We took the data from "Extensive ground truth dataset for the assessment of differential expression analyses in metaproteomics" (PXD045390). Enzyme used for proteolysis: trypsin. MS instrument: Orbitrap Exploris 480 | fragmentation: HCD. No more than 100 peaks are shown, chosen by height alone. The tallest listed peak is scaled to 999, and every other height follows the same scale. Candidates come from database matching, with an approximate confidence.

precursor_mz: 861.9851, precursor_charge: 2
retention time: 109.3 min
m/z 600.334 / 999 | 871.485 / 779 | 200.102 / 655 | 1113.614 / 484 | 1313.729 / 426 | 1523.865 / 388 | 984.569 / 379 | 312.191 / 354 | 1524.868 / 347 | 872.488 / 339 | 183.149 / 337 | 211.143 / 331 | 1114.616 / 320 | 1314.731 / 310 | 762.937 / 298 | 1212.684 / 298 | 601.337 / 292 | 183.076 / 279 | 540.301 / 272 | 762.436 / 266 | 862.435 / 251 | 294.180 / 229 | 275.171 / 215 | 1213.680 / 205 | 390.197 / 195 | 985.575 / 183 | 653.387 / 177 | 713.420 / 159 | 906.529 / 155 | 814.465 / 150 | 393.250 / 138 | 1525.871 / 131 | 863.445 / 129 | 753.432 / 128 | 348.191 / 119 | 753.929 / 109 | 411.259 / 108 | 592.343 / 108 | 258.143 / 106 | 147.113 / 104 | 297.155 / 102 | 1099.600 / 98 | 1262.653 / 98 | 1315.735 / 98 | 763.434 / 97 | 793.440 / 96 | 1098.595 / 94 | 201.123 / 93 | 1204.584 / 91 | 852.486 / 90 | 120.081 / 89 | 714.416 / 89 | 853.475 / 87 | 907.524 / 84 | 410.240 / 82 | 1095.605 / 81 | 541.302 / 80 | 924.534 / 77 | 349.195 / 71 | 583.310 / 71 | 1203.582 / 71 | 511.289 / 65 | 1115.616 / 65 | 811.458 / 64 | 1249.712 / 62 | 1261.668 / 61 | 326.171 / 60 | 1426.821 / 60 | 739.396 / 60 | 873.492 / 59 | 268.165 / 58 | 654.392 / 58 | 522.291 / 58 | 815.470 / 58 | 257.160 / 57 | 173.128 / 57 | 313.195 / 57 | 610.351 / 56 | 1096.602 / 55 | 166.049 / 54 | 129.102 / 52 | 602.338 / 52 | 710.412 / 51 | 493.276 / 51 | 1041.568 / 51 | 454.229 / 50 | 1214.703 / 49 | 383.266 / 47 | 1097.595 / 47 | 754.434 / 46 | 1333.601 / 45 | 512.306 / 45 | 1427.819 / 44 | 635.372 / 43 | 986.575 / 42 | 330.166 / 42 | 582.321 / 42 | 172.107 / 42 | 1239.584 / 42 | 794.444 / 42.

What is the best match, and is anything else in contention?
#1 AQPLTVELGTLPIDQK (confidence 0.99)

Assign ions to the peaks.
- y1, 147.113
- y2, 275.171
- y3, 390.197
- y5, 600.334
- y6, 713.420
- y7, 814.465
- y8, 871.485
- y9, 984.569
- y10, 1113.614
- y11, 1212.684
- y12, 1313.729
- y13, 1426.821
- y14, 1523.865
- y14^2+, 762.436
- b2, 200.102
- b3, 297.155
- b4, 410.240
- b5, 511.289
- b6, 610.351
- b7, 739.396
- b8, 852.486
- y1-18, 129.102
- y2-18, 257.160
- y2-17, 258.143
- y5-18, 582.321
- y5-17, 583.310
- y10-18, 1095.605
- y14-18^2+, 753.432
- b2-17, 183.076
- b5-18, 493.276
- b6-18, 592.343
- a2, 172.107
- precursor-17^2+, 853.475
- internal TV-28, 173.128
- internal PL-28, 183.149
- internal TV, 201.123
- internal PL, 211.143
- internal PLT-18, 294.180
- internal PLT, 312.191
- internal PID, 326.171
- internal TVE, 330.166
- internal PLTV, 411.259
- internal PIDQ, 454.229
- internal PLTVE, 540.301
- internal PLTVEL, 653.387
- internal PLT 13C, 313.195
- internal PLTVE 13C, 541.302
- y5 13C, 601.337
- y5 13C2, 602.338
- internal PLTVEL 13C, 654.392
- y14-18^2+ 13C, 753.929
- y14-18^2+ 13C2, 754.434
- y14^2+ 13C, 762.937
- y14^2+ 13C2, 763.434
- y7 13C, 815.470
- y8 13C, 872.488
- y8 13C2, 873.492
- y9 13C, 985.575
- y9 13C2, 986.575
- y10-18 13C, 1096.602
- y10 13C, 1114.616
- y10 13C2, 1115.616
- y11 13C, 1213.680
- y12 13C, 1314.731
- y12 13C2, 1315.735
- y13 13C, 1427.819
- y14 13C, 1524.868
- y14 13C2, 1525.871

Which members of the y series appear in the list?
y1, y2, y3, y5, y6, y7, y8, y9, y10, y11, y12, y13 and y14.

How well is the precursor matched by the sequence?
Compared with the calculated m/z (861.9855), the error amounts to -0.4 ppm.